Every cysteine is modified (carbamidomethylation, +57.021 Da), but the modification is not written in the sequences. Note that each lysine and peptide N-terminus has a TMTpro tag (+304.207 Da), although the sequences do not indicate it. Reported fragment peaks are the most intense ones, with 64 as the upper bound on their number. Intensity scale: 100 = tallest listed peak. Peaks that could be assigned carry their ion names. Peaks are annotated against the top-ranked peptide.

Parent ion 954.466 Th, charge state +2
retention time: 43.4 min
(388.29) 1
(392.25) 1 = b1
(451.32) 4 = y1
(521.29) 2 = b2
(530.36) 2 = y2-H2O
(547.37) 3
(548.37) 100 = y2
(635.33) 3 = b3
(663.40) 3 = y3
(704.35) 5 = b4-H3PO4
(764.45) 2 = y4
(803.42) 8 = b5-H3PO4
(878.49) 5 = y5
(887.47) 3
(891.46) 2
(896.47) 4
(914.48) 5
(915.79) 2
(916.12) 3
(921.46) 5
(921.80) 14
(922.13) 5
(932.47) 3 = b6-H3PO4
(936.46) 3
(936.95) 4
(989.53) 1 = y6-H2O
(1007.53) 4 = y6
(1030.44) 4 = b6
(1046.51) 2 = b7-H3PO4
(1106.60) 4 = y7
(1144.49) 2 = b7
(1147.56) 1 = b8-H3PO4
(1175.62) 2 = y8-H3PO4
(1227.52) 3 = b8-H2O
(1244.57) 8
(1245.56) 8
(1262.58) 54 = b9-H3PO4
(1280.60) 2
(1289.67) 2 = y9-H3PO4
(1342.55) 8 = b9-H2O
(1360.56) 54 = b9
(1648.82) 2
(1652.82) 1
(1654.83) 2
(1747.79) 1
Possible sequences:
1. SENS[Phospho]VENTDPK (confidence 99%)
Calculated monoisotopic mass: 1906.9170 Da | Bond coverage: 10 of 10 | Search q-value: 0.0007 | Taxon: Plasmodium falciparum | Observed mass: 1906.917 Da | Residues whose order the peaks leave open: none

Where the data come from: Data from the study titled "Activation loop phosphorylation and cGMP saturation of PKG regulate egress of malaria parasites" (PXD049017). Sample from Plasmodium falciparum 3D7. The sample was digested using trypsin. The spectra come from Orbitrap Eclipse, and fragmentation was by CID.